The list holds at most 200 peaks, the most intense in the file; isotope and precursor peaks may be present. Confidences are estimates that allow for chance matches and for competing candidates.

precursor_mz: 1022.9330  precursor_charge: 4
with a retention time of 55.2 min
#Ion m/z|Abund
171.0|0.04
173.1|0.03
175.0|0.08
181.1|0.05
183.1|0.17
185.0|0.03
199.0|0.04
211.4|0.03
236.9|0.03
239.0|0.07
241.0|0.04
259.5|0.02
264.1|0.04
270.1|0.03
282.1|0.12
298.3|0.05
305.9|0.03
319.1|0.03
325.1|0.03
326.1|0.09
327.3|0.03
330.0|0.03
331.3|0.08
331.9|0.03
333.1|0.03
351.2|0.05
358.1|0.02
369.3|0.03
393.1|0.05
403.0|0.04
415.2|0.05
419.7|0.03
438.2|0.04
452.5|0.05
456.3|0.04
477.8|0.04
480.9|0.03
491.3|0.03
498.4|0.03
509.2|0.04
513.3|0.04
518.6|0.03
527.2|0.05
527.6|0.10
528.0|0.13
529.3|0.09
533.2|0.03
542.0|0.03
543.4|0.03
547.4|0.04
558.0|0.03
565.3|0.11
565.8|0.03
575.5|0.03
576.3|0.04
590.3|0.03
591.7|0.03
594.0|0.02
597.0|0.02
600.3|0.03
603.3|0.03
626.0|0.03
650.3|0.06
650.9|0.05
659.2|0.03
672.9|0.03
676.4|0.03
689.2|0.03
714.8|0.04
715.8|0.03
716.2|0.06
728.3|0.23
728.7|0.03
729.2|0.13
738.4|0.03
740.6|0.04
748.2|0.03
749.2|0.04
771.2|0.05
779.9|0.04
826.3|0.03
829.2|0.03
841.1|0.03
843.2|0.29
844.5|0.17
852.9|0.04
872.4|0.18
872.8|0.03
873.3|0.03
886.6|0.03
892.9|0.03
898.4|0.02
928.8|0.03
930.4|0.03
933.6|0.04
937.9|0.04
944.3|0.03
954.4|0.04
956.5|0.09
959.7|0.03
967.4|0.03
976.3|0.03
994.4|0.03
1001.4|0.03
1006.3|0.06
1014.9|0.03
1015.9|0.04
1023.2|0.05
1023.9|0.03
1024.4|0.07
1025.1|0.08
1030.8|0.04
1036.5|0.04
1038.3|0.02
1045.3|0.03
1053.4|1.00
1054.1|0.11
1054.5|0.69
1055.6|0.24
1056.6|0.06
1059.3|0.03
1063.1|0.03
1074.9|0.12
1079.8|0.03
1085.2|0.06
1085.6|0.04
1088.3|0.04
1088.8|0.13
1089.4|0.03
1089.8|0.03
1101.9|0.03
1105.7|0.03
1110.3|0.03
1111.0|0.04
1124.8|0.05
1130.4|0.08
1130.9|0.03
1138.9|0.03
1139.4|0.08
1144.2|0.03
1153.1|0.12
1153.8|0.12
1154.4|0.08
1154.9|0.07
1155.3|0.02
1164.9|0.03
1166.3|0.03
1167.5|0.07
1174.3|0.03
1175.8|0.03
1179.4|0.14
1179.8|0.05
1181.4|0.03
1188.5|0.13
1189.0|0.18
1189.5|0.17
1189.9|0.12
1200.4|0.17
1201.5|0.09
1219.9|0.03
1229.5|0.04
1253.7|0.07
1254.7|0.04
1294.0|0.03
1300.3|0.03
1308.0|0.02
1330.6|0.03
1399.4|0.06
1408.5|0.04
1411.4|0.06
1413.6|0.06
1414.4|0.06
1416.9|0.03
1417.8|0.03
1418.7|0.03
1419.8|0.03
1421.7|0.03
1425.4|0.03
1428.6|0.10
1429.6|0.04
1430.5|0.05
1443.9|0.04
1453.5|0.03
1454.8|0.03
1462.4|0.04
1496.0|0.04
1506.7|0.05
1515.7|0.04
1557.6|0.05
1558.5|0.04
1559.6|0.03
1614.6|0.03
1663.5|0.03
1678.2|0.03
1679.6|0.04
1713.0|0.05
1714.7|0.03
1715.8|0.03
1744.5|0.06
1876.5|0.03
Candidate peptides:
  HTEDREEGMDVEEGEMGDEEAPTTC(+57.02)SIPIDYNLYR picked at isotope +1 (confidence 90%)
Formula: C168H255N45O68S3
Monoisotopic mass: 4086.7041 Da
Explained intensity: 27%
Source protein: THO complex subunit 1 (THOC1, Q96FV9)
Precursor neutral mass: 4087.703 Da (M+1 peak)
Stretches of unproven order: H1-G8, M9-D10, V11-E12, M16-E19, P22-T24, S26-I27, N32-Y34
Identified fragments: 175.0: y1, 565.3: y4, 728.3: y5, 843.2: y6, 872.4: b15++, 954.4: b8, 956.5: y7, 1053.4: y8, 1088.8: b19++, 1153.1: b20++, 1179.4: b21-H2O++, 1188.5: b21++, 1200.4: b10, 1201.5: b10 isotope, 1253.7: y10, 1254.7: y10 isotope, 1413.6: y11, 1414.4: y11 isotope, 1428.6: b12, 1429.6: b12 isotope, 1557.6: b13, 1558.5: b13 isotope, 1614.6: b14

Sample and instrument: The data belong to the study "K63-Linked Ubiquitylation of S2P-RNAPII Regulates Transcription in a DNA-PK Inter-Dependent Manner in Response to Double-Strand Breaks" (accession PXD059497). Source organism: Homo sapiens. Digestion enzyme: trypsin. Which instrument and fragmentation? Orbitrap Fusion Lumos and HCD. Low-resolution MS/MS; allow 0.5 m/z on fragment masses.